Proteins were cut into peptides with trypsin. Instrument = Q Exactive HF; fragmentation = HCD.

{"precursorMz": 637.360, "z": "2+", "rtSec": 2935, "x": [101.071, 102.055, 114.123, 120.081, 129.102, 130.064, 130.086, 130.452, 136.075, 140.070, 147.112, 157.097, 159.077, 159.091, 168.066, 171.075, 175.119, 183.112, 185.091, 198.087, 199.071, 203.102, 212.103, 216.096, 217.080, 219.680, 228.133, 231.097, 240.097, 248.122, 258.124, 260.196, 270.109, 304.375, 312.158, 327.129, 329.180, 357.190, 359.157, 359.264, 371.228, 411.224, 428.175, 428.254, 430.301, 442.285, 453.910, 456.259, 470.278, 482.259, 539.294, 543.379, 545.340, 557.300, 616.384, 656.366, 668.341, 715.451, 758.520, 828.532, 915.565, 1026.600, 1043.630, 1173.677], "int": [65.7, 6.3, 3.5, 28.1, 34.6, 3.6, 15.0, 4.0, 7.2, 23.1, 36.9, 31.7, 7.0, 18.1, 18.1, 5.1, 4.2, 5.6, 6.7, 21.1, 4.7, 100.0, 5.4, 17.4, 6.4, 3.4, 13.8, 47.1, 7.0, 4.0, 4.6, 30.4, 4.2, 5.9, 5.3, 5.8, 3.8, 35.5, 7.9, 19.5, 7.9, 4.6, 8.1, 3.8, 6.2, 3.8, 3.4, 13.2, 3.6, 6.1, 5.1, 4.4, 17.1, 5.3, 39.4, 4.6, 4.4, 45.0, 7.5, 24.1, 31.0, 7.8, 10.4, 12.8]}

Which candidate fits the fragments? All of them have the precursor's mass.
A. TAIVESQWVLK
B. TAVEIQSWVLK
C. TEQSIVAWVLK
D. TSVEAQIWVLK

Chosen: C (TEQSIVAWVLK).

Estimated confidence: very strong, 99%
Labelled peaks: 147.112 -> y1, 260.196 -> y2, 359.264 -> y3, 545.340 -> y4, 616.384 -> y5, 715.451 -> y6, 828.532 -> y7, 915.565 -> y8, 1043.630 -> y9, 231.097 -> b2, 359.157 -> b3, 129.102 -> y1-H2O, 130.086 -> y1-NH3, 1026.600 -> y9-NH3, 428.175 -> b4-H2O, 203.102 -> a2, 198.087 -> internal QS-H2O, 216.096 -> internal QS, 258.124 -> internal AW, 329.180 -> internal QSI, 357.190 -> internal VAW, 371.228 -> internal SIVA, 456.259 -> internal VAWV, 470.278 -> internal IVAW, 101.071 -> immonium Q, 102.055 -> immonium E, 159.091 -> immonium W